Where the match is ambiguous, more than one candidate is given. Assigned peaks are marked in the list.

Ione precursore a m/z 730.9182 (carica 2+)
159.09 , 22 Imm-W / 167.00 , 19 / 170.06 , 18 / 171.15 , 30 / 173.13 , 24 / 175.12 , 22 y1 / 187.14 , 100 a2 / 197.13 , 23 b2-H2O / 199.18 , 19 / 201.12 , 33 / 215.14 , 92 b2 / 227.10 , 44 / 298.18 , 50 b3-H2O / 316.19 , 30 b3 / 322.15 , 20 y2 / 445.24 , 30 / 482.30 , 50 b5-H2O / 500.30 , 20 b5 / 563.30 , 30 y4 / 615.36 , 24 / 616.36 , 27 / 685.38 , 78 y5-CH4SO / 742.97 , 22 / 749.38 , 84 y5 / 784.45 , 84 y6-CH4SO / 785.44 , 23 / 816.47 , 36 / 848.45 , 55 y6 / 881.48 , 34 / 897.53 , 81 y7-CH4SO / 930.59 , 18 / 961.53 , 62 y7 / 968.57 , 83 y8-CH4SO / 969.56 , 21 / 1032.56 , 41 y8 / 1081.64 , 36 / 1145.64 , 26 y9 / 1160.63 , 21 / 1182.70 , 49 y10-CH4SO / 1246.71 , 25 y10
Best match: TLTLALVWQLM(ox)R (almost certain, 99%)
Modified residues: oxidation on M11; Calculated mass: 1459.8221 Da; Share of listed intensity explained: 70%; Bonds covered: 9 of 11; Neutral mass: 1459.822 Da

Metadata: The sample was prepared from Mus musculus. The peptides result from digestion with trypsin. Instrument and fragmentation method: Orbitrap Exploris 480, HCD.